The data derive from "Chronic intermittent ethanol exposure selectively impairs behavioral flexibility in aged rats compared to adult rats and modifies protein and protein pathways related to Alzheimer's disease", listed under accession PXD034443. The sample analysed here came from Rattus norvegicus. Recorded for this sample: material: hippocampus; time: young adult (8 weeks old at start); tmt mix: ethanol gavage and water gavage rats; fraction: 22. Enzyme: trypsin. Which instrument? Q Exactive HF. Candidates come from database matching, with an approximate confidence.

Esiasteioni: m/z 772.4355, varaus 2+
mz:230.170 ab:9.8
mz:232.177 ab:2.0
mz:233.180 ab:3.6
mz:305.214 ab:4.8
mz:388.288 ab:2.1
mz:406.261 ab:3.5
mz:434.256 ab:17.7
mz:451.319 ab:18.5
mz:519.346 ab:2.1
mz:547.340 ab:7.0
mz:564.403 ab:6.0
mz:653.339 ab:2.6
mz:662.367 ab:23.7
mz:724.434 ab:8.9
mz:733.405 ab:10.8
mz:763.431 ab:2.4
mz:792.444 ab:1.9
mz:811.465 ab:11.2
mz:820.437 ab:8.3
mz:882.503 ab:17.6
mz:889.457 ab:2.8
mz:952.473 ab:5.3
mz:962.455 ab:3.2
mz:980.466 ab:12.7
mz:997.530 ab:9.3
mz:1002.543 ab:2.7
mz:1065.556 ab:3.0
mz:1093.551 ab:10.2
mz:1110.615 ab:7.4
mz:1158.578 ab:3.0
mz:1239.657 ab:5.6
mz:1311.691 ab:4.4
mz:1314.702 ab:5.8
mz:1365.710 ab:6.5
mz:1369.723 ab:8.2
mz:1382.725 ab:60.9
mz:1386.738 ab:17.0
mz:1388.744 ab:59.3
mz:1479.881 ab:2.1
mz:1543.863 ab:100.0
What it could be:
- [TMTpro]-EIDASC[Carbamidomethyl]IK[TMTpro] (toss-up)
- [TMTpro]-ELDASC[Carbamidomethyl]IK[TMTpro] (toss-up)
Annotation, taking the likeliest candidate:
mz:230.170 ab:9.8 ?
mz:232.177 ab:2.0 ?
mz:233.180 ab:3.6 ?
mz:305.214 ab:4.8 intact tag
mz:388.288 ab:2.1 ?
mz:406.261 ab:3.5 a(1)+
mz:434.256 ab:17.7 b(1)+
mz:451.319 ab:18.5 y(1)+
mz:519.346 ab:2.1 a(2)+
mz:547.340 ab:7.0 b(2)+
mz:564.403 ab:6.0 y(2)+
mz:653.339 ab:2.6 ?
mz:662.367 ab:23.7 b(3)+
mz:724.434 ab:8.9 y(3)+
mz:733.405 ab:10.8 b(4)+
mz:763.431 ab:2.4 precursor-H2O++
mz:792.444 ab:1.9 a(5)+
mz:811.465 ab:11.2 y(4)+
mz:820.437 ab:8.3 b(5)+
mz:882.503 ab:17.6 y(5)+
mz:889.457 ab:2.8 ?
mz:952.473 ab:5.3 a(6)+
mz:962.455 ab:3.2 b(6)-H2O+
mz:980.466 ab:12.7 b(6)+
mz:997.530 ab:9.3 y(6)+
mz:1002.543 ab:2.7 ?
mz:1065.556 ab:3.0 a(7)+
mz:1093.551 ab:10.2 b(7)+
mz:1110.615 ab:7.4 y(7)+
mz:1158.578 ab:3.0 ?
mz:1239.657 ab:5.6 ?
mz:1311.691 ab:4.4 ?
mz:1314.702 ab:5.8 ?
mz:1365.710 ab:6.5 ?
mz:1369.723 ab:8.2 ?
mz:1382.725 ab:60.9 ?
mz:1386.738 ab:17.0 ?
mz:1388.744 ab:59.3 ?
mz:1479.881 ab:2.1 ?
mz:1543.863 ab:100.0 precursor+